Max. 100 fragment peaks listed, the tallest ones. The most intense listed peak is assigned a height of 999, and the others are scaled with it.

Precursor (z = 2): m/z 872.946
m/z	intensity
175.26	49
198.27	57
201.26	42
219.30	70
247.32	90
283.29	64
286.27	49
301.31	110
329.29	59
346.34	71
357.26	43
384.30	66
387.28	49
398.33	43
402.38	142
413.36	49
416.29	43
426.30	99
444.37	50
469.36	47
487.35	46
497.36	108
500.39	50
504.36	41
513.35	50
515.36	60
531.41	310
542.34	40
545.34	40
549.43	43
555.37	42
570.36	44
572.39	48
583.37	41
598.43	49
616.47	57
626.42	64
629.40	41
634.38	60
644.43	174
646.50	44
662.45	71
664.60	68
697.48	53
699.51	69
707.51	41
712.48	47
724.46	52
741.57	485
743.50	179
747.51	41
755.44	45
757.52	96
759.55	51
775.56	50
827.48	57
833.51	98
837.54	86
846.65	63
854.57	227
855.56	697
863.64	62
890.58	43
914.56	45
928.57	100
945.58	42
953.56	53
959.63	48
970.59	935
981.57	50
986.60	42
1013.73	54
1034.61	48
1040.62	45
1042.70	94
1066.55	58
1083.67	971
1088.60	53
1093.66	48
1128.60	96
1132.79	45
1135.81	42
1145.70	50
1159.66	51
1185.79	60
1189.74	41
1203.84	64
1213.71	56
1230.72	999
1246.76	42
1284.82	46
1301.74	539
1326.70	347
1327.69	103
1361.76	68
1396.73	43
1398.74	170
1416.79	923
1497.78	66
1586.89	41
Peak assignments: 175.26 is y1, 198.27 is b3-H2O, 301.31 is a4, 329.29 is b4, 384.30 is y3-H2O, 402.38 is y3, 416.29 is a5, 426.30 is b5-H2O, 444.37 is b5, 487.35 is a6, 497.36 is b6-H2O, 513.35 is y4-H2O, 515.36 is b6, 531.41 is y4, 542.34 is y9(2+), 626.42 is y5-H2O, 634.38 is a7, 644.43 is y5 or b7-H2O, 662.45 is b7, 724.46 is y6-NH3, 741.57 is y6, 747.51 is a8, 757.52 is b8-H2O, 775.56 is b8, 837.54 is y7-H2O, 855.56 is y7, 890.58 is b9, 953.56 is y8-NH3, 970.59 is y8, 986.60 is b10-H2O, 1083.67 is y9, 1213.71 is y10-NH3, 1230.72 is y10, 1284.82 is y11-NH3, 1301.74 is y11, 1326.70 is b13-NH3, 1327.69 is b13-NH3 13C, 1398.74 is y12-H2O, 1416.79 is y12, 1586.89 is y14
Best hit: GTGIDAFIDNPIENLR - 99%
PTMs: none
Formula: C76H121N21O26
Calculated mass: 1743.8792 Da
Backbone bonds with an ion: 11 of 15
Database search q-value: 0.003
Specificity: one end was not made by the enzyme
Residues the ladder does not order: G1-T2, G3-I4, P11-I12, N14-L15

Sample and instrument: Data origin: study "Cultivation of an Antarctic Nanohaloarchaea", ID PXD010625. Sample conditions: run type: fraction series; organism: Candidatus Nanohaloarchaeum antarcticus with Halorubrum lacusprofundi (enrichment co-culture); material: cells (whole cell protein extract); extract: SDS-PAGE gel slice, in-gel trypsin digest; fraction: gel slice 52-95 kDa. The protease used was trypsin. For these measurements the instrument was Orbitrap Fusion Lumos. Low-resolution MS/MS; allow 0.5 m/z on fragment masses.